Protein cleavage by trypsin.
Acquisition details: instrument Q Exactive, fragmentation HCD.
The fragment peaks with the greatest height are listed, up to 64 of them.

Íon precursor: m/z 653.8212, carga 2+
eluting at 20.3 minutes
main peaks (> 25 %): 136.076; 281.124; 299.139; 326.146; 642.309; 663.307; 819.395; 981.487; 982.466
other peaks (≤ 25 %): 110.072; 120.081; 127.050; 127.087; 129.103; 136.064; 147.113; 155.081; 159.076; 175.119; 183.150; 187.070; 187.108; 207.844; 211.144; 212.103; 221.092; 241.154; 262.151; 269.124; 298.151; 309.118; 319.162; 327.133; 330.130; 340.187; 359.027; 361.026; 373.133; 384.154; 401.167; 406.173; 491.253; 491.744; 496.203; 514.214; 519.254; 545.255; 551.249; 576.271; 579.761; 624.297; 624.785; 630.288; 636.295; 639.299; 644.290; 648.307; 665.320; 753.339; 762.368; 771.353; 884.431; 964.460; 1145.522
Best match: GPGNPIEPPEGDK, tentative, 55% / GPGNPIEPPADDK, tentative, 45%
More than one sequence is compatible with the scan.
Neutral mass: 1305.628 Da
Peak identities for the leading candidate: 642.309 -> y6; 981.487 -> y9; 326.146 -> b4; 155.081 -> b2; 491.253 -> y9^2; 127.087 -> a2; 129.103 -> y1-H2O; 753.339 -> y7-H2O; 771.353 -> y7; 269.124 -> int. PGN; 212.103 -> b3; 545.255 -> y5; 309.118 -> b4-NH3; 624.297 -> y6-H2O; 406.173 -> b5-NH3; 762.368 -> b8; 496.203 -> int. PPEGD; 884.431 -> y8; 147.113 -> y1; 519.254 -> b6-NH3; 298.151 -> a4; 319.162 -> y3; 340.187 -> int. PIE; 964.460 -> y9-NH3; 665.320 -> b7; 648.307 -> b7-NH3